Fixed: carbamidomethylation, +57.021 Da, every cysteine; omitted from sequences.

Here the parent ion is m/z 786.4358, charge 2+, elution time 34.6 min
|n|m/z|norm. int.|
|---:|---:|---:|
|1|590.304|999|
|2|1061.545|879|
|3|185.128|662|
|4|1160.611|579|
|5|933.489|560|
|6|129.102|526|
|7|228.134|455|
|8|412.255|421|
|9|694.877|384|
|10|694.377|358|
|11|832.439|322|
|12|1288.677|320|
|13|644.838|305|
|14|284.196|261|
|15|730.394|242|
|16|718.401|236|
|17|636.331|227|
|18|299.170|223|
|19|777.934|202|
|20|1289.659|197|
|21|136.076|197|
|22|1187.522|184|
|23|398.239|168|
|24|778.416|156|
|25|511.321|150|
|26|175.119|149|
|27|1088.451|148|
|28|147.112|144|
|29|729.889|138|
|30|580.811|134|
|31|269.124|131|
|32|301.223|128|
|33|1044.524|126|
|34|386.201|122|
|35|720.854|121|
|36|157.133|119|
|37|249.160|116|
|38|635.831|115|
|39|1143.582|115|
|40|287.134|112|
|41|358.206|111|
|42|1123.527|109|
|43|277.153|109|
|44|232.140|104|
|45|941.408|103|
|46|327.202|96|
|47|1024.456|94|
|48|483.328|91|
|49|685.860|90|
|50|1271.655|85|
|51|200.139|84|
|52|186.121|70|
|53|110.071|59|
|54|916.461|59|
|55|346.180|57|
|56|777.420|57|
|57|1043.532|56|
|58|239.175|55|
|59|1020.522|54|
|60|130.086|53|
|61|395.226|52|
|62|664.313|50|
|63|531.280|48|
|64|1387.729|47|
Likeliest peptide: IAVQVQTNKPFNGR
Confidence: very strong, 99%
Mods: none | Precursor mass error: -0.6 ppm | Explained intensity: 74% | Bonds covered: 12 of 13 | Order taken from the database: P10-F11
Annotation:
157.133 a2
175.119 y1
185.128 b2
200.139 internal-VQ-CO
228.134 internal-VQ
232.140 y2
284.196 b3
299.170 internal-AVQ
327.202 internal-VQV
346.180 y3
395.226 b4-NH3
398.239 internal-AVQV
412.255 b4
483.328 a5
511.321 b5
531.280 y9^2+
580.811 y10^2+
590.304 y5
635.831 y11-H2O^2+
636.331 y11-NH3^2+
644.838 y11^2+
685.860 y12-NH3^2+
694.377 y12^2+
694.877 y12^2+ isotope
718.401 y6
729.889 y13^2+
730.394 y13^2+ isotope
777.420 prec-H2O^2+
832.439 y7
916.461 y8-NH3
933.489 y8
1043.532 y9-H2O
1044.524 y9-NH3
1061.545 y9
1143.582 y10-NH3
1160.611 y10
1271.655 y11-NH3
1288.677 y11
1387.729 y12

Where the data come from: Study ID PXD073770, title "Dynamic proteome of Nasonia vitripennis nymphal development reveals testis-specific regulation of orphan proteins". Source organism: Nasonia vitripennis. Digested with trypsin. Instrument | Q Exactive HF.